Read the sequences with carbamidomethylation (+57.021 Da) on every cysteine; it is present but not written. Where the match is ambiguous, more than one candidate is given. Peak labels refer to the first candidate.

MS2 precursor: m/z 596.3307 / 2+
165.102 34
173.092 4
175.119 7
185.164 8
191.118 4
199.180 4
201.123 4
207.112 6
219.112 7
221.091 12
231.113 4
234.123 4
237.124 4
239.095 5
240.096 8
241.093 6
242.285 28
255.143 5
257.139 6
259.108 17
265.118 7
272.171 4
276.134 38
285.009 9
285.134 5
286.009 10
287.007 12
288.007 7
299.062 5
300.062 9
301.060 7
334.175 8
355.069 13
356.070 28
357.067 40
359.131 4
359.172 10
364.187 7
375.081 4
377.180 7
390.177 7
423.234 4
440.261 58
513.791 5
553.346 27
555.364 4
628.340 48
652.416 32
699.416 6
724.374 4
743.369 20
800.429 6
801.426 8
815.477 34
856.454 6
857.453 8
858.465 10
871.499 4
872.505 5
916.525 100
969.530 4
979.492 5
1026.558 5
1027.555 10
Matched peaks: 175.119 = y1+, 237.124 = int(TY-CO), 255.143 = y2-NH3+, 259.108 = b2-NH3+, 265.118 = int(TY), 272.171 = y2+, 276.134 = b2+, 359.172 = b3-H2O+, 364.187 = int(TYV), 377.180 = b3+, 423.234 = y4-NH3+, 440.261 = y4+, 513.791 = y9-H2O++, 553.346 = y5+, 652.416 = y6+, 815.477 = y7+, 916.525 = y8+, 1027.555 = y9-NH3+
Peptide call: FQTYVIPAPR
Certainty: 0.99
Chemical formula: C57H86N14O14; Theoretical neutral mass: 1190.6448 Da; Precursor error: +1.7 ppm; Intensity explained: 45%; Bonds covered: 7 of 9; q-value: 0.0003; From protein: Aspartate 1-decarboxylase (panD, O66773); Precursor neutral mass: 1190.647 Da; Order taken from the database: F1-Q2, P7-A8

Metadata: Species of origin: Aquifex aeolicus. Recorded for this sample: strain: VF5; material: cells; medium: SME mineral medium with H2/CO2 and thiosulfate; time: late exponential phase; extract: soluble fraction. The peptides come from proteins digested with trypsin. Fragmentation by HCD; spectra measured on Q Exactive.